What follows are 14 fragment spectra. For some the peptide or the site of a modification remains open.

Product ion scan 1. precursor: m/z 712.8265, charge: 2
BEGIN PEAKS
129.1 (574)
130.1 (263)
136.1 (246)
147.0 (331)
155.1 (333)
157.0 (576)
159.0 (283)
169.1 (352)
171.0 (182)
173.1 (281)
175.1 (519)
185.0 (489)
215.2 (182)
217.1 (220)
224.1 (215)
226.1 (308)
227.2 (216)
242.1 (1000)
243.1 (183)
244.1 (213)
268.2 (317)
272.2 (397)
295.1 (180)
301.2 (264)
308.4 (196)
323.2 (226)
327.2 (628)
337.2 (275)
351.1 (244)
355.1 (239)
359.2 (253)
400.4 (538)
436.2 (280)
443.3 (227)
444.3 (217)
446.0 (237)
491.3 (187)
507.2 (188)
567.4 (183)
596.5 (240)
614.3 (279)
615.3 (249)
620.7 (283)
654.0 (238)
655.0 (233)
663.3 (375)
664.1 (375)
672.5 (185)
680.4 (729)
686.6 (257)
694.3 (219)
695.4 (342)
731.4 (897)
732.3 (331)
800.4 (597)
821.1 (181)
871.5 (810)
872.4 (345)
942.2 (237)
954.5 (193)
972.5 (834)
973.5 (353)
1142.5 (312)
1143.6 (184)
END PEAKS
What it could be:
  SPGLTAS(ph)PTSSPSR - medium
  SPGLTASPTSS(ph)PSR - very low
The peaks do not settle the modification site.
Protein: FHF complex subunit HOOK-interacting protein 1B (Fhip1b, Q3U2I3)
Organism: Mus musculus
Annotated peaks, taking the likeliest candidate: y1+ = 175.1 | y3+ = 359.2 | y4+ = 446.0 | y7+ = 731.4 | b2+ = 185.0 | b3+ = 242.1 | b4+ = 355.1 | b7+ = 694.3 | y2-H2O+ = 244.1 | y8-H3PO4+ = 800.4 | y9-H3PO4+ = 871.5 | y9-H3PO4++ = 436.2 | y10-H3PO4+ = 972.5 | y12-H3PO4+ = 1142.5 | b3-H2O+ = 224.1 | b4-H2O+ = 337.2 | a2+ = 157.0 | y12++ or y13-H3PO4++ = 620.7 | precursor-H3PO4++ = 664.1 | y7+ M+1 = 732.3 | y9-H3PO4+ M+1 = 872.4 | y10-H3PO4+ M+1 = 973.5 | y12-H3PO4+ M+1 = 1143.6

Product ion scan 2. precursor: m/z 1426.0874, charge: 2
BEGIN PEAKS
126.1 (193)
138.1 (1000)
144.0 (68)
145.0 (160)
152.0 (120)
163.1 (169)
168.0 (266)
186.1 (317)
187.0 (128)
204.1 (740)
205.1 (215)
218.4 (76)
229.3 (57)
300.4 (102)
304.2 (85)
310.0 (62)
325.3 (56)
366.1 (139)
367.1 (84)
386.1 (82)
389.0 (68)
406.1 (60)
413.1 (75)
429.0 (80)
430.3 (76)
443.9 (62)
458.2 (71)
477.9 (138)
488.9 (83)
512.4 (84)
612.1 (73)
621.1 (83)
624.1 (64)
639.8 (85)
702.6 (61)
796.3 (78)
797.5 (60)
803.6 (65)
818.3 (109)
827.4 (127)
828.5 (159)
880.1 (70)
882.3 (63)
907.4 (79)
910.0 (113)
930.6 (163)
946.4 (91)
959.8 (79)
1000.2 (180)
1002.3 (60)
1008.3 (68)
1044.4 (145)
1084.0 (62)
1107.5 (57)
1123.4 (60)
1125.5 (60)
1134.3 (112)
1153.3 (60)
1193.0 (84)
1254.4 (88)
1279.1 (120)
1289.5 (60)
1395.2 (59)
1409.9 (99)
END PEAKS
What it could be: unidentified

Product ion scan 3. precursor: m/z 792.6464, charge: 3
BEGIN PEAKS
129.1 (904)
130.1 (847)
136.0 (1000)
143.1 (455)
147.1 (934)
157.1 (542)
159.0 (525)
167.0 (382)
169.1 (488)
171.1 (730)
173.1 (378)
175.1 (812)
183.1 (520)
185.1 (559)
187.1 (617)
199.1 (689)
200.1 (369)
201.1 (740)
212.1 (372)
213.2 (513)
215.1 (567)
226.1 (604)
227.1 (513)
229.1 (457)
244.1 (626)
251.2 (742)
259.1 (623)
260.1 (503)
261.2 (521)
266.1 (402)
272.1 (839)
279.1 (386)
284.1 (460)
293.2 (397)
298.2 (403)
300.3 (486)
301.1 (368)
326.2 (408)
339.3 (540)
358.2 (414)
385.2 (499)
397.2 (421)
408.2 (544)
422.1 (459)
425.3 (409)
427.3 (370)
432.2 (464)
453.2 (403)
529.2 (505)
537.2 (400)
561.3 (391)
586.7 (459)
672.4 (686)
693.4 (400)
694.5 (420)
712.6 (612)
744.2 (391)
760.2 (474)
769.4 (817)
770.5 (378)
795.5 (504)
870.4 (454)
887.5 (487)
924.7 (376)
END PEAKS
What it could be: none found

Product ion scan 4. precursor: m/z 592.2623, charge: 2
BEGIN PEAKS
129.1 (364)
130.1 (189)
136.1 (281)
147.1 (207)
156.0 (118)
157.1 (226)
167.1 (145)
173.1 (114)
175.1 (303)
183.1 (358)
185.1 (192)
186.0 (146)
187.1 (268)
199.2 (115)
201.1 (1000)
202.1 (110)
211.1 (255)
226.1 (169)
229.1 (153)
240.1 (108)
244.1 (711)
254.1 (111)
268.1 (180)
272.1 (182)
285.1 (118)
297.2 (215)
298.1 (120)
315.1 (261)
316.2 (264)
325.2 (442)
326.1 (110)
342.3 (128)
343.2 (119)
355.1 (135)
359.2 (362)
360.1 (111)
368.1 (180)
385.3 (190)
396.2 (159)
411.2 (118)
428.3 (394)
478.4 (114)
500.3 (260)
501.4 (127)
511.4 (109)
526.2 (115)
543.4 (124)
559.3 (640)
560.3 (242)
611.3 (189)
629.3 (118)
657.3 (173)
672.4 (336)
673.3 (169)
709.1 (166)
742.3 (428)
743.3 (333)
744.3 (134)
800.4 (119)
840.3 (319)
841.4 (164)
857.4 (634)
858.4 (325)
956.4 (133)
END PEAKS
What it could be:
  EVGGALMS(ph)PSR - high
Chemical formula: C45H79N14O19PS
Protein: C2 calcium-dependent domain-containing protein 4C (C2cd4c, Q5HZI2)
Organism: Mus musculus
Residues whose order the peaks leave open: E1-V2, G3-L6, P9-S10
Annotated peaks: y1+ = 175.1 | y3+ = 359.2 | y4+ = 526.2 | y5+ = 657.3 | y9++ = 478.4 | b2+ = 229.1 | y1-H2O+ = 157.1 | y3-NH3+ = 342.3 | y4-H3PO4+ = 428.3 | y5-H3PO4+ = 559.3 | y6-H3PO4+ = 672.4 | y8-H3PO4+ = 800.4 | y9-H3PO4+ = 857.4 | y10-H3PO4+ = 956.4 | b2-H2O+ = 211.1 | b3-H2O+ = 268.1 | b4-H2O+ = 325.2 | b5-H2O+ = 396.2 | a2+ = 201.1 | a4+ = 315.1 | precursor-H3PO4++ = 543.4 | y3+ M+1 = 360.1 | y5-H3PO4+ M+1 = 560.3 | y6-H3PO4+ M+1 = 673.3 | y9-H3PO4+ M+1 = 858.4

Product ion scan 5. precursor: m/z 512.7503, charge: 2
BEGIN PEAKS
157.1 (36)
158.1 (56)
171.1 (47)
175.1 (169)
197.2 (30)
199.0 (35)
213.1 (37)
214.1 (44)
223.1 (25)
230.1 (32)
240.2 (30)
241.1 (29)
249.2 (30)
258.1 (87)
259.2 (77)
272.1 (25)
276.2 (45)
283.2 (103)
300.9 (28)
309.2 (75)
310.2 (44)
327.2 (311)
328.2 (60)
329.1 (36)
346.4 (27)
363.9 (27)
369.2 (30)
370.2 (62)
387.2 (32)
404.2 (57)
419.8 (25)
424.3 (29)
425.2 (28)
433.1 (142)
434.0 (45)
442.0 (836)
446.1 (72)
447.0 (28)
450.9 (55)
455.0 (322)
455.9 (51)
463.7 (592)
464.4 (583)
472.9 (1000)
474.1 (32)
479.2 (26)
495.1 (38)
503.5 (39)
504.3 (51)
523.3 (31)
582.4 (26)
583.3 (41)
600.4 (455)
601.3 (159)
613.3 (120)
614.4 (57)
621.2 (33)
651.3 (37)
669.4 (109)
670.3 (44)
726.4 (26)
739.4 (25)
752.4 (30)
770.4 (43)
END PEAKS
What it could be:
  RTS(ph)PVQTR - fairly high
Chemical formula: C38H70N15O16P
Protein: FAS-associated factor 1 (Faf1, P54731)
Organism: Mus musculus
Residues whose order the peaks leave open: R1-T2, P4-V5
Annotated peaks: y1+ = 175.1 | y2+ = 276.2 | y3+ = 404.2 | y5+ = 600.4 | b2+ = 258.1 | b5+ = 621.2 | y1-H2O+ = 157.1 | y1-NH3+ = 158.1 | y3-NH3+ = 387.2 | y5-H2O+ = 582.4 | y5-NH3+ = 583.3 | y6-H3PO4+ = 669.4 | y7-H3PO4+ = 770.4 | b2-H2O+ = 240.2 | b3-H3PO4+ = 327.2 | b4-H3PO4+ = 424.3 | b5-H3PO4+ = 523.3 | b6-H3PO4+ = 651.3 | b7-H3PO4+ = 752.4 | a2+ = 230.1 | precursor-H3PO4++ = 463.7 | y5+ M+1 = 601.3 | y6-H3PO4+ M+1 = 670.3

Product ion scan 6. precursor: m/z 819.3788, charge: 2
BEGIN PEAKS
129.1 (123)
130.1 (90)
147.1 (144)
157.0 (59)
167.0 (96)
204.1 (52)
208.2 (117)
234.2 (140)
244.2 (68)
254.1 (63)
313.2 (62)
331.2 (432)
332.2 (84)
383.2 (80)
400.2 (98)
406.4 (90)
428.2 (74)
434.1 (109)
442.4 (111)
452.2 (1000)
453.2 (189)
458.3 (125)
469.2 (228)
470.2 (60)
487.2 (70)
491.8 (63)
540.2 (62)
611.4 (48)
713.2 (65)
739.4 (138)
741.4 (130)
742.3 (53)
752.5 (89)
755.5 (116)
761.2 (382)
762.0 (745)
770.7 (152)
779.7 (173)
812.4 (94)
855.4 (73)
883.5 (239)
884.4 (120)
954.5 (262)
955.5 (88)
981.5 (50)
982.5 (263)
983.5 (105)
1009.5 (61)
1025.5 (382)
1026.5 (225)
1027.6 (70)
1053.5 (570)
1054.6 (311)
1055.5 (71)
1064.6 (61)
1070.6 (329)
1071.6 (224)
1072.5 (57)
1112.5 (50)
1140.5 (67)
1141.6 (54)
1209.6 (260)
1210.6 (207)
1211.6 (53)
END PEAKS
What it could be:
  YS(ph)RLMS(ph)RPRGVR - medium
  Y(ph)S(ph)RLMSRPRGVR - very low
The peaks do not settle the modification site.
Annotated peaks, taking the likeliest candidate: b3+ = 487.2 | b2-H2O+ = 313.2 | b3-H2O+ = 469.2 | b5-H2O+ = 713.2 | b8-H3PO4+ = 1053.5 | b2+ or y3+ = 331.2 | b9-H3PO4+ or y10-H3PO4+ = 1209.6 | precursor-H3PO4++ = 770.7

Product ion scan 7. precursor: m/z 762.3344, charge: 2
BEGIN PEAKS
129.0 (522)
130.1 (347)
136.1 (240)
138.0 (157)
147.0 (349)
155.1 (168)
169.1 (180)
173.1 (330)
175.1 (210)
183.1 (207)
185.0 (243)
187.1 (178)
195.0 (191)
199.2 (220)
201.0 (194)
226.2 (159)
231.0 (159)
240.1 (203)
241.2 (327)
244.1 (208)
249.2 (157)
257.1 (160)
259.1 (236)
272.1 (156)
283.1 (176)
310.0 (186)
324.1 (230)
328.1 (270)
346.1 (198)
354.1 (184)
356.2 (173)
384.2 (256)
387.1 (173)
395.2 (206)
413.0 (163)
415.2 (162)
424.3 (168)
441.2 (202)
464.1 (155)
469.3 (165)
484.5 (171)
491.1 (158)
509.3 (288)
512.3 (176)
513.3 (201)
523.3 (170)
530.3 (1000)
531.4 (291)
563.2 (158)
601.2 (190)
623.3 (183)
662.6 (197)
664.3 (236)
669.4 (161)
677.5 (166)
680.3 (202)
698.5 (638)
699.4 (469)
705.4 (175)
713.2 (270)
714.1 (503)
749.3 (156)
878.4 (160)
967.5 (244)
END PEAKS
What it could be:
  EESLAT(ph)DPAPGTQK - high
Chemical formula: C60H99N16O28P
Residues whose order the peaks leave open: L4-D7, A9-Q13
Annotated peaks: y1+ = 147.0 | y6+ = 601.2 | y7+ = 698.5 | b2+ = 259.1 | b3+ = 346.1 | y1-H2O+ = 129.0 | y2-H2O+ = 257.1 | y4-H2O+ = 415.2 | y10-H3PO4+ = 967.5 | b2-H2O+ = 241.2 | b3-H2O+ = 328.1 | b4-H2O+ = 441.2 | a2+ = 231.0 | b5-H2O+ or y5-H2O+ = 512.3 | y5+ or b5+ = 530.3

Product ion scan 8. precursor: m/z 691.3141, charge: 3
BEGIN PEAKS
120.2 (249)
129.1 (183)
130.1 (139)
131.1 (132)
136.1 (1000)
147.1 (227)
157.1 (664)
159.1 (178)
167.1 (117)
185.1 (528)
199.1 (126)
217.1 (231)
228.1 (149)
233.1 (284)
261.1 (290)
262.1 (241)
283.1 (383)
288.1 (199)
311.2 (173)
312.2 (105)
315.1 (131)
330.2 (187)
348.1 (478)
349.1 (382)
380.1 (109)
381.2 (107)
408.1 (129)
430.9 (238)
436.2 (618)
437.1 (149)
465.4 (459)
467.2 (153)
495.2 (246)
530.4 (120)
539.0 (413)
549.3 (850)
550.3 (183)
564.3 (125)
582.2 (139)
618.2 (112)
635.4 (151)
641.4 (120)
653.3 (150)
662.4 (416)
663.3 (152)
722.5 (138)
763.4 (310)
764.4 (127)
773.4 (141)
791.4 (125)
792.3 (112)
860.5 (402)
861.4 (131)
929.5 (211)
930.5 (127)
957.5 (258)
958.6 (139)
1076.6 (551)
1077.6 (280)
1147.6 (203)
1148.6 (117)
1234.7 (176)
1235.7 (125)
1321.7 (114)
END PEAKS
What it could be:
  SPYFSASSAFS(ph)PTILSSDK - fairly high
Chemical formula: C90H135N20O34P
Protein: Kinesin-like protein KIF21A (Kif21a, Q9QXL2)
Organism: Mus musculus
Residues whose order the peaks leave open: S1-P2, S7-S11
Annotated peaks: y1+ = 147.1 | y2+ = 262.1 | y4+ = 436.2 | y5+ = 549.3 | y6+ = 662.4 | y7+ = 763.4 | y8+ = 860.5 | y8++ = 430.9 | b2+ = 185.1 | b3+ = 348.1 | b4+ = 495.2 | b5+ = 582.2 | b6+ = 653.3 | y1-H2O+ = 129.1 | y9-H3PO4+ = 929.5 | y9-H3PO4++ = 465.4 | y10-H3PO4+ = 1076.6 | y10-H3PO4++ = 539.0 | y11-H3PO4+ = 1147.6 | y13-H3PO4+ = 1321.7 | b2-H2O+ = 167.1 | b3-H2O+ = 330.2 | b5-H2O+ = 564.3 | b6-H2O+ = 635.4 | a2+ = 157.1 | a4+ = 467.2 | immonium F = 120.2 | immonium Y = 136.1 | y4+ M+1 = 437.1 | y5+ M+1 = 550.3 | y6+ M+1 = 663.3 | y7+ M+1 = 764.4 | y8+ M+1 = 861.4 | y9-H3PO4+ M+1 = 930.5 | y10-H3PO4+ M+1 = 1077.6 | y11-H3PO4+ M+1 = 1148.6

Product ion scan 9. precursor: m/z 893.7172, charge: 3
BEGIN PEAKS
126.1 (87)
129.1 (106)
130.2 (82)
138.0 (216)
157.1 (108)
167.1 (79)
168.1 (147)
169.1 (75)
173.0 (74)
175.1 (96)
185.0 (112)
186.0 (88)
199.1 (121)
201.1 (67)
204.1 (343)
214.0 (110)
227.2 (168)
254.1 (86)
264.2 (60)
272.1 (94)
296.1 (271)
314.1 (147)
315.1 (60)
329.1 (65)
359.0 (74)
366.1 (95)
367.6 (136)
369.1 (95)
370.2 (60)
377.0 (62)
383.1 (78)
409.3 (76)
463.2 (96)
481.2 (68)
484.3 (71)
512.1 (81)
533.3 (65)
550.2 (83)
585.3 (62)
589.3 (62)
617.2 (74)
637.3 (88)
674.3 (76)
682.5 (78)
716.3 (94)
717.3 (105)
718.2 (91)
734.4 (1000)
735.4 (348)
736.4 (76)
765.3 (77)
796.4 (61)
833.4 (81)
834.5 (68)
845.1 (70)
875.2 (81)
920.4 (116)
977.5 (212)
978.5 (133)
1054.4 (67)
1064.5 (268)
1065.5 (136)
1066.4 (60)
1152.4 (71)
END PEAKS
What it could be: unidentified

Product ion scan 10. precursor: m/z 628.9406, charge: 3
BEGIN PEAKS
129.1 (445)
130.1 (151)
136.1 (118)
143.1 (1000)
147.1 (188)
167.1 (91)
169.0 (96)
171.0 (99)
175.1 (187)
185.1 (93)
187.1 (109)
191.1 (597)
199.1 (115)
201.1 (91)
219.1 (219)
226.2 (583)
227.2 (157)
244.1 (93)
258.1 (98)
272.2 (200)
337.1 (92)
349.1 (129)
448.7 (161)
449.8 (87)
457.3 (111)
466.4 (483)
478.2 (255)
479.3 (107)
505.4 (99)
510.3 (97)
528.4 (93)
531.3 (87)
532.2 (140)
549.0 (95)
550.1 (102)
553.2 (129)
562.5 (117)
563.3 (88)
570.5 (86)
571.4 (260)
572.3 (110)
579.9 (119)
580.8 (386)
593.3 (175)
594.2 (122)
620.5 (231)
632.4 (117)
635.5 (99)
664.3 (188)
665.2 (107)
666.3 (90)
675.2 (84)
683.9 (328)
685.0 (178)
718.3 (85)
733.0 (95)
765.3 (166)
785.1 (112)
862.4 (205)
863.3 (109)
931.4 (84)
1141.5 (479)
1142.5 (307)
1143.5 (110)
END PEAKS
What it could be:
  SMSDPKPLS(ph)PTADESSR - high
Chemical formula: C73H122N21O33PS
Protein: Protein piccolo (Pclo, Q9QYX7)
Organism: Mus musculus
Residues whose order the peaks leave open: S1-M2, S3-D4, P5-K6, P7-S9, S15-R17
Annotated peaks: y3+ = 349.1 | y4+ = 478.2 | y5+ = 593.3 | y6+ = 664.3 | y7+ = 765.3 | y8+ = 862.4 | y11++ = 620.5 | y13++ = 733.0 | b2+ = 219.1 | y2-H2O+ = 244.1 | y9-H3PO4+ = 931.4 | y9-H3PO4++ = 466.4 | y11-H3PO4+ = 1141.5 | y12-H3PO4++ = 635.5 | y15-H3PO4++ = 785.1 | b11-H3PO4++ = 562.5 | a2+ = 191.1 | y1+ or y3++ = 175.1 | y4+ M+1 = 479.3 | y6+ M+1 = 665.2 | y8+ M+1 = 863.3

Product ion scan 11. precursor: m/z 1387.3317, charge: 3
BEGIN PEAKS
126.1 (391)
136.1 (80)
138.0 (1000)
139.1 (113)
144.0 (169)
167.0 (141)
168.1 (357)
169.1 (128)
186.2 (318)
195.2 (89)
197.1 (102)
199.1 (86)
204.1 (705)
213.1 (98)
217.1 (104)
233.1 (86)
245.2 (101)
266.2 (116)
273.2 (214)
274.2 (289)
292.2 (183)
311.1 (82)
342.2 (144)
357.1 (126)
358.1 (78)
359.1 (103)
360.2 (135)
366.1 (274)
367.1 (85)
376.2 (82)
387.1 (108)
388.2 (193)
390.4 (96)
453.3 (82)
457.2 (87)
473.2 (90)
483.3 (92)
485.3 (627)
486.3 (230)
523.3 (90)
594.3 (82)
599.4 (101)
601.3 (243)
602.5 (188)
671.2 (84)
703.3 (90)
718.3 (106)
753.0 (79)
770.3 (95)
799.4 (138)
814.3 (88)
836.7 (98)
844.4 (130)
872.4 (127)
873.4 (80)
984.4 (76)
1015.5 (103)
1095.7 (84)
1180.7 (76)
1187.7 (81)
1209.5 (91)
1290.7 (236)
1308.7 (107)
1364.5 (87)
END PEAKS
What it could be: no confident match

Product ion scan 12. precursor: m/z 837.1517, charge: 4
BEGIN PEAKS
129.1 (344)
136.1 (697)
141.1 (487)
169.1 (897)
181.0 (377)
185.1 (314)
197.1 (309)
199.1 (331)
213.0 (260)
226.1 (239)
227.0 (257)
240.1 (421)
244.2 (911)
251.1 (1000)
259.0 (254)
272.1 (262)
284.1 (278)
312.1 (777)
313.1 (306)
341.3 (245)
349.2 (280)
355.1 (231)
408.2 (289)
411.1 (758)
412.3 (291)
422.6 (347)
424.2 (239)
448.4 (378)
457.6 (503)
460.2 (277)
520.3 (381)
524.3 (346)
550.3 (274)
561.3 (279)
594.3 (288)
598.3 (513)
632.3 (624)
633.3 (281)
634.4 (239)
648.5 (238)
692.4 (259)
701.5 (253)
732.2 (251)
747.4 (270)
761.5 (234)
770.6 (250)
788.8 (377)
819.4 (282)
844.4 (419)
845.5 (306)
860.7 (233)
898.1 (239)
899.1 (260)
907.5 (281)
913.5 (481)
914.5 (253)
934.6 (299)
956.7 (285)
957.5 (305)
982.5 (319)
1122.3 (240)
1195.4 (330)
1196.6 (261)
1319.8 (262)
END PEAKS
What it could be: none found

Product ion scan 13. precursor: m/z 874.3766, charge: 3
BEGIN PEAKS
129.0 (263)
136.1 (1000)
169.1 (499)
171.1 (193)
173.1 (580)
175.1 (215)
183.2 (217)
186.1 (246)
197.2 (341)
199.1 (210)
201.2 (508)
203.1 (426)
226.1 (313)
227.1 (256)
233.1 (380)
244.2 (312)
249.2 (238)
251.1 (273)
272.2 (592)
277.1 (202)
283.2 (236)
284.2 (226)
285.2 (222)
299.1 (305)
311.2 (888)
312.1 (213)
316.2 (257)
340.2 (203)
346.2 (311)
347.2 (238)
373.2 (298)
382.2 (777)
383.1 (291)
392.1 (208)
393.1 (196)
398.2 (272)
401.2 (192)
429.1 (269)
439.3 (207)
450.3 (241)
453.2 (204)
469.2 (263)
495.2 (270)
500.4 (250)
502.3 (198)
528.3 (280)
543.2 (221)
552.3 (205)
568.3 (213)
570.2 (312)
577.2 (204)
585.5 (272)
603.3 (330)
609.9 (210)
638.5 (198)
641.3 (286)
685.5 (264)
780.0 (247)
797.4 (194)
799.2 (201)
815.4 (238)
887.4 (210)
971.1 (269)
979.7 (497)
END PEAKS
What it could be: no peptide assigned

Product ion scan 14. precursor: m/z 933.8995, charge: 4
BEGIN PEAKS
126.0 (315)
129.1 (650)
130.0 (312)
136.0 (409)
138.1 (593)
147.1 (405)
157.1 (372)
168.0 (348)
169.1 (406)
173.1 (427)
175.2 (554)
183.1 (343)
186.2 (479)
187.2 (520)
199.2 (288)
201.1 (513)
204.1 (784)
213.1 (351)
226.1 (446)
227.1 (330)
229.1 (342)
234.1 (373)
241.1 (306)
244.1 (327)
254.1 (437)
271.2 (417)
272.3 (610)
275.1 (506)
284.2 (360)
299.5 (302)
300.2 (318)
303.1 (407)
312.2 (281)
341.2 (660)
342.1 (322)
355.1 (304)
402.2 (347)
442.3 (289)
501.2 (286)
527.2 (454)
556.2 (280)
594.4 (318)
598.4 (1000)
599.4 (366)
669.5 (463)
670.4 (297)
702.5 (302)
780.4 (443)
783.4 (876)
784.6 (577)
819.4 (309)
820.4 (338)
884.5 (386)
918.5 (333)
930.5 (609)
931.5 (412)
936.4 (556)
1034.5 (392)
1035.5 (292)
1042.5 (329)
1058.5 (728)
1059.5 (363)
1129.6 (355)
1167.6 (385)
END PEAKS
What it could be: unidentified

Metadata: Sampled organism(s): Mus musculus. The measurements were made on Orbitrap Fusion Lumos. Low-resolution MS/MS; allow 0.5 m/z on fragment masses.